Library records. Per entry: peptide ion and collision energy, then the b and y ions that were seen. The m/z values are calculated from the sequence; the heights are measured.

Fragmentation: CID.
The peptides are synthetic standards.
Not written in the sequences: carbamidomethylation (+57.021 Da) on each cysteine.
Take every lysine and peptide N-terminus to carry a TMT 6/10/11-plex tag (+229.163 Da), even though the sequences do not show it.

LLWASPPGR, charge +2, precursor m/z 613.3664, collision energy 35
175.119:3 y1
329.193:5 y3
343.254:95 b1
385.701:1 y7(2+)
426.246:52 y4
456.338:100 b2
513.278:46 y5
584.315:47 y6
642.418:68 b3
713.455:54 b4
770.394:84 y7
800.487:93 b5
883.478:79 y8
897.540:2 b6
1051.614:14 b8

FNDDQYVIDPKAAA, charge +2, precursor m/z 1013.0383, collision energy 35
377.239:1 b1
457.779:3 y7(2+)
491.282:2 b2
589.387:3 y4
606.308:14 b3
686.440:100 y5
721.335:24 b4
801.467:6 y6
849.394:8 b5
897.477:5 b11(2+)
914.551:5 y7
932.996:10 b12(2+)
968.514:8 b13(2+)
1111.526:12 b7
1176.683:2 y9
1224.610:9 b8
1304.741:7 y10
1339.637:83 b9
1419.768:6 y11

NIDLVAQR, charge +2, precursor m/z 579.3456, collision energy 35
175.119:7 y1
303.178:2 y2
344.213:15 b1
374.215:4 y3
457.297:11 b2
473.283:4 y4
572.324:100 b3
586.367:88 y5
685.408:24 b4
701.394:11 y6
784.477:33 b5
814.478:10 y7
855.514:17 b6
983.572:16 b7

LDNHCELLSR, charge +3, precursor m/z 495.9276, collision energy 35
175.119:3 y1
244.663:2 y4(2+)
262.151:9 y2
343.254:2 b1
355.195:27 b4(2+)
375.235:17 y3
389.200:30 y6(2+)
435.210:28 b5(2+)
457.729:16 y7(2+)
458.281:100 b2
488.319:27 y4
499.732:6 b6(2+)
514.751:84 y8(2+)
556.274:19 b7(2+)
572.324:37 b3
612.816:5 b8(2+)
617.362:56 y5
656.332:5 b9(2+)
709.383:23 b4
777.392:54 y6

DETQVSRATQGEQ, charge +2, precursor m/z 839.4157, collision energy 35
345.197:17 b1
461.199:1 y4
474.240:12 b2
523.277:6 b7(2+)
558.796:2 b8(2+)
562.247:1 y5
575.287:6 b3
609.320:3 b9(2+)
633.284:2 y6
673.349:17 b10(2+)
701.860:18 b11(2+)
703.346:19 b4
766.381:100 b12(2+)
789.385:5 y7
802.414:20 b5
876.417:16 y8
889.446:7 b6
975.485:10 y9
1045.548:6 b7
1103.544:7 y10
1116.585:3 b8
1204.592:21 y11
1217.632:4 b9
1333.634:21 y12
1345.691:2 b10
1402.712:2 b11
1531.755:4 b12

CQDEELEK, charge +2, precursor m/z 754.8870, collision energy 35
376.276:38 y1
390.201:14 b1
505.318:10 y2
518.259:11 b2
618.402:32 y3
633.286:100 b3
747.445:13 y4
762.329:11 b4
876.488:81 y5
891.372:31 b5
991.515:18 y6
1004.456:16 b6
1119.573:11 y7
1133.498:39 b7

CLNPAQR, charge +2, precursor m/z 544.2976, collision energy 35
175.119:13 y1
303.178:4 y2
374.215:2 y3
390.201:26 b1
471.267:30 y4
503.285:25 b2
585.310:16 y5
617.328:100 b3
698.394:28 y6
714.381:6 b4
785.418:44 b5
913.476:35 b6